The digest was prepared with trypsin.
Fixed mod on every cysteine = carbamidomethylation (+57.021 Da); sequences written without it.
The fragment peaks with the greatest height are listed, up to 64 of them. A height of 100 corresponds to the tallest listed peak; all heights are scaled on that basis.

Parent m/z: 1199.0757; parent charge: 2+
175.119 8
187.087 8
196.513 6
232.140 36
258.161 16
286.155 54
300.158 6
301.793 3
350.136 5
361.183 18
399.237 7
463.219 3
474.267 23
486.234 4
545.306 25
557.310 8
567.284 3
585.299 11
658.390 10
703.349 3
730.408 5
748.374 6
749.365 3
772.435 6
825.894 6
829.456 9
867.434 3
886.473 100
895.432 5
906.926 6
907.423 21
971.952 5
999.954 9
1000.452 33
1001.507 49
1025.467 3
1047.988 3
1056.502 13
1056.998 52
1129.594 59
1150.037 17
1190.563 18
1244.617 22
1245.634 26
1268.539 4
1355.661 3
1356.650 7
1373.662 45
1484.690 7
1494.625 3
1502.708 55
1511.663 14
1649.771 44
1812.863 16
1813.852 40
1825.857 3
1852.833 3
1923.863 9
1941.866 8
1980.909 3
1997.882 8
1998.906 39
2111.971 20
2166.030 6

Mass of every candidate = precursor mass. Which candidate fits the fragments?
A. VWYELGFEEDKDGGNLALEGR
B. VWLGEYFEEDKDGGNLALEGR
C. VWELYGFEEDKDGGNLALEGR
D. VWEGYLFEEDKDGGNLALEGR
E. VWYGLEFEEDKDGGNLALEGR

B fits best.

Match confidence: very high
Annotated peaks:
y1+: 175.119
y2+: 232.140
a2+: 258.161
b2+: 286.155
internal-LGE: 300.158
internal-GEY: 350.136
y3+: 361.183
b3+: 399.237
internal-LGEY: 463.219
y4+: 474.267
internal-WLGE: 486.234
y5+: 545.306
a5+: 557.310
b5-H2O+: 567.284
b5+: 585.299
y6+: 658.390
b6+: 748.374
y7+: 772.435
y8+: 829.456
a7+: 867.434
y9+: 886.473
b7+: 895.432
y16++: 906.926
y18++: 999.954
y10+: 1001.507
y19-NH3++: 1047.988
y19++: 1056.502
y11+: 1129.594
p-NH3++: 1190.563
y12+: 1244.617
b10+: 1268.539
y13-H2O+: 1355.661
y13-NH3+: 1356.650
y13+: 1373.662
y14-H2O+: 1484.690
b12-NH3+: 1494.625
y14+: 1502.708
b12+: 1511.663
y15+: 1649.771
y16+: 1812.863
b16+: 1852.833
b17+: 1923.863
y17+: 1941.866
y18-H2O+: 1980.909
y18+: 1998.906
y19+: 2111.971
b19+: 2166.030